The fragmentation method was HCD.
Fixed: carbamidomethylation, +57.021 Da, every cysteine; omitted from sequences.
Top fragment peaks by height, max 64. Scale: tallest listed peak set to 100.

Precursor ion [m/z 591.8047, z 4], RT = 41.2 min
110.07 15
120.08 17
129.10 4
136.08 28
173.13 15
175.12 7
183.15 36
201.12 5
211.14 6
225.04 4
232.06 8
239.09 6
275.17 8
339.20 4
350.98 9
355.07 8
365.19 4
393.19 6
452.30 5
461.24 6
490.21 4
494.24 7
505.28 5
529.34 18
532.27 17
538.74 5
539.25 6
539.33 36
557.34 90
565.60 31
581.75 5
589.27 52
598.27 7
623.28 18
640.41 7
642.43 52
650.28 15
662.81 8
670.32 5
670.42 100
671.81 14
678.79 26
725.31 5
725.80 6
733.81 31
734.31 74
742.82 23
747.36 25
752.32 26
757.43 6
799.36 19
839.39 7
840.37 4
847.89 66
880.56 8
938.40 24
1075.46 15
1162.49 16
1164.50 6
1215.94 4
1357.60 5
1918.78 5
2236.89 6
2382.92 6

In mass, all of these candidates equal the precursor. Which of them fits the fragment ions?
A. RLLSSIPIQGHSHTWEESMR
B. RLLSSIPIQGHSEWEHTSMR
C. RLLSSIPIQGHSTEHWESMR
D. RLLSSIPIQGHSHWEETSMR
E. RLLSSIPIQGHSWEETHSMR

RLLSSIPIQGHSHWEETSMR, choice D.

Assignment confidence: 0.99
Annotated peaks: 175.12 y1, 393.19 y3, 494.24 y4, 623.28 y5, 752.32 y6, 938.40 y7, 1075.46 y8, 1162.49 y9, 581.75 y9(2+), 650.28 y10(2+), 678.79 y11(2+), 742.82 y12(2+), 799.36 y13(2+), 847.89 y14(2+), 565.60 y14(3+), 557.34 b5, 670.42 b6, 880.56 b8, 734.31 y6-H2O, 733.81 y12-H2O(2+), 452.30 b4-H2O, 539.33 b5-H2O, 529.34 a5, 642.43 a6, 173.13 int LS-CO, 183.15 int IP-CO, 201.12 int LS, 211.14 int IP, 339.20 int PIQ, 110.07 imm. H